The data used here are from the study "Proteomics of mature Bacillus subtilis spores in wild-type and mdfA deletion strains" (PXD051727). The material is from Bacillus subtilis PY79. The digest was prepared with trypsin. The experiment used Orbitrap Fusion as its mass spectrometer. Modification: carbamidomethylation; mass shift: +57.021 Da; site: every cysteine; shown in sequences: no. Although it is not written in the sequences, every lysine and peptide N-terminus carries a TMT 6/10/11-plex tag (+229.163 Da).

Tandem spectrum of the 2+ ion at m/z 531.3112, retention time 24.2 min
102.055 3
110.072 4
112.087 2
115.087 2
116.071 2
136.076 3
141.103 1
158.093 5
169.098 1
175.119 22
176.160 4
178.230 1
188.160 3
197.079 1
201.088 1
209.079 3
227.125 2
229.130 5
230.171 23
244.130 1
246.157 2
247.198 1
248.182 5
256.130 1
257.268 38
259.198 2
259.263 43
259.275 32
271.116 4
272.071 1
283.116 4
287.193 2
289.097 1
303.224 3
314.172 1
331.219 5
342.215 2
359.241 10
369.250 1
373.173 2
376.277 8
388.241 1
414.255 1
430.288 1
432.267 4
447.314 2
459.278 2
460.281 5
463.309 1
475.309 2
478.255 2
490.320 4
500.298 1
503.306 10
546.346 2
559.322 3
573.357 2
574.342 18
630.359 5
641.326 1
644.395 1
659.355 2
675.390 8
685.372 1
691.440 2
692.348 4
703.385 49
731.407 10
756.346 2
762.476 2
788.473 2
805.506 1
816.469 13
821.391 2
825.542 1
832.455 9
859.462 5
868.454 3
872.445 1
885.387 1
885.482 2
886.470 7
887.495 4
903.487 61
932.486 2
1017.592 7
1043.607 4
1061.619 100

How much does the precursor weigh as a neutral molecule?
With 1.00728 as the proton mass, (m/z − 1.00728) × 2 = 1060.608 Da.

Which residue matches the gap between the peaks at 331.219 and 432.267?
With a residue mass of 101.048, threonine (T) matches the gap of 101.048.

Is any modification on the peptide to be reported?
No modification to report.

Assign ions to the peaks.
m/z 102.055: immonium E
m/z 112.087: immonium R-NH3
m/z 158.093: y1-NH3
m/z 175.119: y1
m/z 229.130: y2-NH3
m/z 230.171: cleaved tag
m/z 244.130: int(TAA)
m/z 246.157: y2
m/z 303.224: a1
m/z 314.172: int(AEL)
m/z 331.219: b1
m/z 342.215: y3-NH3
m/z 359.241: y3
m/z 373.173: int(TAAE)
m/z 414.255: b2-H2O
m/z 432.267: b2
m/z 475.309: a3
m/z 503.306: b3
m/z 546.346: a4
m/z 559.322: y5
m/z 574.342: b4
m/z 630.359: y6
m/z 675.390: a5
m/z 685.372: b5-H2O
m/z 703.385: b5
m/z 731.407: y7
m/z 788.473: a6
m/z 816.469: b6
m/z 1061.619: precursor

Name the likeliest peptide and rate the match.
TTAAELAR
ID confidence: 0.99
Also possible: none in contention

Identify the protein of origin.
Cortical fragment-lytic enzyme (sleL, P37531), residues 70 to 77; the same sequence is also encoded elsewhere (other genes: 1).

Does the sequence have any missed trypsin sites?
Zero.